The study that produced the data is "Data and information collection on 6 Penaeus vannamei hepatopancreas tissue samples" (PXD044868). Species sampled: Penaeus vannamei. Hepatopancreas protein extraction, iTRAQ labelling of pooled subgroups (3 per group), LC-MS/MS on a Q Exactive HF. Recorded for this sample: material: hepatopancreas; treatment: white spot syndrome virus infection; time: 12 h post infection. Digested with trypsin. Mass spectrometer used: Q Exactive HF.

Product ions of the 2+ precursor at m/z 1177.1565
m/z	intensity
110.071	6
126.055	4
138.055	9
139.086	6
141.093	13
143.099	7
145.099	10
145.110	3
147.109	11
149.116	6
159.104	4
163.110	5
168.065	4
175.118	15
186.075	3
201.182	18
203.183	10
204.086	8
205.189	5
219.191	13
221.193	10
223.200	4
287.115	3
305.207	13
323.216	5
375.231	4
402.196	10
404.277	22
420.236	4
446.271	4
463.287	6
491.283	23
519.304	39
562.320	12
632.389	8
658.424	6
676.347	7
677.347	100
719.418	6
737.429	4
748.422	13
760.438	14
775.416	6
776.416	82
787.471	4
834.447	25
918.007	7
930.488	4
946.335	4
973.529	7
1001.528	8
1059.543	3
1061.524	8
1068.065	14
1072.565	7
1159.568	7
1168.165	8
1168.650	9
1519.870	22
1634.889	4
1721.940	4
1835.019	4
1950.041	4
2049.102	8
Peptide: [iTRAQ8plex]-VDISN[Deamidated]NK[iTRAQ8plex]GEEVLATVR (firm)
PTMs: an iTRAQ 8-plex tag on the N-terminus, deamidation on N5 and an iTRAQ 8-plex tag on K7; Precursor mass error: -5.3 ppm; Matched intensity: 31%; Backbone bonds with an ion: 11 of 15; Precursor neutral mass: 2352.298 Da
Ion assignments:
519.304 b2
834.447 b5
404.277 b1
1519.870 y11
175.118 y1
760.438 y11++
1168.650 precursor-NH3++
632.389 b3
1168.165 precursor-H2O++
973.529 y9
918.007 y14++
775.416 b9-NH3++
658.424 y6
719.418 b4
1835.019 y14
1634.889 y12
787.471 y7
446.271 y4
1950.041 y15
1721.940 y13
375.231 y3
930.488 b6-H2O